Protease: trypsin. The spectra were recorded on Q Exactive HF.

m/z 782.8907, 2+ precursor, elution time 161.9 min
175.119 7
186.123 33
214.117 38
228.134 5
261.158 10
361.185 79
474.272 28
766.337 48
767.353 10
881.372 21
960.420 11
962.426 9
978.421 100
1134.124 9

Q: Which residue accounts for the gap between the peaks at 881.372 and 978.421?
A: Here the gap is 97.049, a match for proline (P) with its residue mass of 97.053.

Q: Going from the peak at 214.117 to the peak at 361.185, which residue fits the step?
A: A difference of 147.068 is observed; it matches phenylalanine (F), residue mass 147.068.

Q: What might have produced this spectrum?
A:
1. NVFLLPDGNGEFSR: secure, 99%

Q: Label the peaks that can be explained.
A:
175.12 y1
186.12 a2
214.12 b2
261.16 FL internal
361.19 b3
474.27 b4
766.34 y7
881.37 y8
960.42 y9-H2O
978.42 y9

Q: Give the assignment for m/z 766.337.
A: You are looking at y7 at m/z 766.337, which corresponds to the last 7 residues (GNGEFSR), charge 1+.